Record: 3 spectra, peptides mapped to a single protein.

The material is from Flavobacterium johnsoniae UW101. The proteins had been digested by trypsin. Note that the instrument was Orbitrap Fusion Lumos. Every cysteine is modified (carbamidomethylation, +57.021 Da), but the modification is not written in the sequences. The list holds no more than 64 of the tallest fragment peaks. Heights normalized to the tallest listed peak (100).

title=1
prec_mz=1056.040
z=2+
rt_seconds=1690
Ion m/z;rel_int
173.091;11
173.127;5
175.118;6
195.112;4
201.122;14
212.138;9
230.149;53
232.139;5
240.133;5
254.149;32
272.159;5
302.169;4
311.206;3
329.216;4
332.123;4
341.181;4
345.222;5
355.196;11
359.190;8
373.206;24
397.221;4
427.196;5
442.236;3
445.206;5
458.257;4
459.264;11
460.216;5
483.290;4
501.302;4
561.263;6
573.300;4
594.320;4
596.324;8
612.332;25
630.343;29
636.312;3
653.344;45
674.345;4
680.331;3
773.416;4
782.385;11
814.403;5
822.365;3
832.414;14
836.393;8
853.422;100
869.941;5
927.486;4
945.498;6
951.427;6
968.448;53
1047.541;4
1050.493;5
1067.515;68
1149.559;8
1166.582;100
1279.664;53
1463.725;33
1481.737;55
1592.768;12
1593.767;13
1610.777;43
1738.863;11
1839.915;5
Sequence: ATVTKEW[Oxidation]IVVDAEGHNLGR [very likely]
Fragment matches: 175.12 [y1], 232.14 [y2], 345.22 [y3], 459.26 [y4], 596.32 [y5], 653.34 [y6], 782.39 [y7], 853.42 [y8], 968.45 [y9], 1067.52 [y10], 1166.58 [y11], 1279.66 [y12], 1481.74 [y13], 1610.78 [y14], 1738.86 [y15], 869.94 [y15²⁺], 1839.92 [y16], 173.09 [b2], 272.16 [b3], 373.21 [b4], 501.30 [b5], 630.34 [b6], 832.41 [b7], 945.50 [b8], 442.24 [y4-NH3], 636.31 [y6-NH3], 836.39 [y8-NH3], 951.43 [y9-NH3], 1050.49 [y10-NH3], 1149.56 [y11-NH3], 1463.73 [y13-H2O], 1592.77 [y14-H2O], 1593.77 [y14-NH3], 254.15 [b3-H2O], 355.20 [b4-H2O], 483.29 [b5-H2O], 612.33 [b6-H2O], 814.40 [b7-H2O], 927.49 [b8-H2O], 173.13 [int TV-CO], 201.12 [int TV], 212.14 [int TK-H2O], 230.15 [int TK], 302.17 [int TVT], 311.21 [int VTK-H2O], 329.22 [int VTK], 332.12 [int EW[Oxidation]], 341.18 [int TKE-H2O], 359.19 [int TKE], 427.20 [int EW[Oxidation]I-H2O], 445.21 [int EW[Oxidation]I], 458.26 [int VTKE], 460.22 [int KEW[Oxidation]], 561.26 [int TKEW[Oxidation]], 573.30 [int KEW[Oxidation]I]

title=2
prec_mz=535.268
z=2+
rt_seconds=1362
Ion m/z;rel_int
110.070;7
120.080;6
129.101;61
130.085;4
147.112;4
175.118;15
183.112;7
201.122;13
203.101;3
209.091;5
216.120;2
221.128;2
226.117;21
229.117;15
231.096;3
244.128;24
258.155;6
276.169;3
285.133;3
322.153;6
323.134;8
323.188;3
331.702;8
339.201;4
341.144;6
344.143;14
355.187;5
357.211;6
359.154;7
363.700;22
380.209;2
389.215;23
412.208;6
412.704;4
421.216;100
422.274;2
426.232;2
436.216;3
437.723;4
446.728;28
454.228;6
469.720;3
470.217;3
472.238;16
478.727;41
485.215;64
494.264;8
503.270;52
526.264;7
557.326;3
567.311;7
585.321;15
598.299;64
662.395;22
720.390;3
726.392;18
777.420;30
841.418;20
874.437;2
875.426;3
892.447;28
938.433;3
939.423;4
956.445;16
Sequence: LN[Deamidated]DKIYM[Oxidation]R [near certain]
Fragment matches: 175.12 [y1], 322.15 [y2], 485.22 [y3], 598.30 [y4], 726.39 [y5], 363.70 [y5²⁺], 841.42 [y6], 421.22 [y6²⁺], 956.45 [y7], 478.73 [y7²⁺], 229.12 [b2], 344.14 [b3], 472.24 [b4], 585.32 [b5], 258.16 [y2-CH4SO], 662.40 [y5-CH4SO], 331.70 [y5-CH4SO²⁺], 355.19 [y5-NH3²⁺], 777.42 [y6-CH4SO], 389.22 [y6-CH4SO²⁺], 412.21 [y6-H2O²⁺], 412.70 [y6-NH3²⁺], 892.45 [y7-CH4SO], 938.43 [y7-H2O], 939.42 [y7-NH3], 446.73 [y7-CH4SO²⁺], 469.72 [y7-H2O²⁺], 470.22 [y7-NH3²⁺], 454.23 [b4-H2O], 567.31 [b5-H2O], 201.12 [a2], 557.33 [a5], 503.27 [parent-CH4SO²⁺], 526.26 [parent-H2O²⁺], 244.13 [int DK], 357.21 [int DKI], 359.15 [int N[Deamidated]DK]

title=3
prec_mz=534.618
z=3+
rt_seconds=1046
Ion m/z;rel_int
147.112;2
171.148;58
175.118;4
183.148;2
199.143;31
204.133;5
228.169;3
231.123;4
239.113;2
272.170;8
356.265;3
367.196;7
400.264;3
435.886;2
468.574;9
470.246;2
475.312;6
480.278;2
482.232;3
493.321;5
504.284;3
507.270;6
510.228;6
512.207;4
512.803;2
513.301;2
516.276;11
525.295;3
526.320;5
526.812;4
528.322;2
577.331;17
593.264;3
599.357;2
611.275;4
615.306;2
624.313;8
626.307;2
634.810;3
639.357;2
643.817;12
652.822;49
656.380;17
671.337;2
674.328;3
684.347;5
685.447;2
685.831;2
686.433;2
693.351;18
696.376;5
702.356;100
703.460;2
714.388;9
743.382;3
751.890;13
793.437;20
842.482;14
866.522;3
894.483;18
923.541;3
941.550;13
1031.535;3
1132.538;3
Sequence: VVVGSEHTHGAQKPR [near certain]
Fragment matches: 175.12 [y1], 272.17 [y2], 400.26 [y3], 528.32 [y4], 599.36 [y5], 656.38 [y6], 793.44 [y7], 894.48 [y8], 1031.54 [y9], 516.28 [y9²⁺], 624.31 [y11²⁺], 652.82 [y12²⁺], 702.36 [y13²⁺], 468.57 [y13³⁺], 751.89 [y14²⁺], 199.14 [b2], 639.36 [y6-NH3], 507.27 [y9-H2O²⁺], 615.31 [y11-H2O²⁺], 643.82 [y12-H2O²⁺], 693.35 [y13-H2O²⁺], 743.38 [y14-NH3²⁺], 171.15 [a2], 239.11 [int HT]

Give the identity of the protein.
Large ribosomal subunit protein uL13 (rplM, A5FJH1).

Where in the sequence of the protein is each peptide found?
ATVTKEWIVVDAEGHNLGR (14-32), LNDKIYMR (74-81), VVVGSEHTHGAQKPR (129-143).

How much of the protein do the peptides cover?
Out of 151 residues, 42; that is 28%.